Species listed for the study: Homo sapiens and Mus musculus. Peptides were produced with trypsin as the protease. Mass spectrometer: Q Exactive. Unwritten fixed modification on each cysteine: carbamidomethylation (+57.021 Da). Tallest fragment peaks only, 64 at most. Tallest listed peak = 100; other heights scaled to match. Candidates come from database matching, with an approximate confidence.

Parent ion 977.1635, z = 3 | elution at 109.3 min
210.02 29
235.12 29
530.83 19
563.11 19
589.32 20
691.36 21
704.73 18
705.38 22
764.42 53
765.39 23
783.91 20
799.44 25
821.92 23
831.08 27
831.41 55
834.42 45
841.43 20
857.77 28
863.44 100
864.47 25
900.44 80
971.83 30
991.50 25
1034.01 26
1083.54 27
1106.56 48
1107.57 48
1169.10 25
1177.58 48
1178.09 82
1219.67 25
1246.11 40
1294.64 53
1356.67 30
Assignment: VIQPHGGGSNPLEGTQHLQDVPYVMVR selected as M+1
Chance of being right: 55%
Competing matches: VIQ[Deamidated]PHGGGSNPLEGTQHLQDVPYVMVR, 35%; none of these, 10%
The 1 Da shift has two readings: isotope or deamidation.
Protein: Desmoglein-2 (DSG2, Q14126) | Neutral mass: 2928.469 Da (M+1 peak)
Interpreted peaks (best match): 764.42: y6 | 821.92: y14^2 | 991.50: y17^2 | 1083.54: y19-NH3^2 | 1106.56: y9 | 1107.57: y9+i | 1177.58: y22^2 | 1178.09: y22^2+i | 1219.67: y10 | 1246.11: y23^2 | 1294.64: y24^2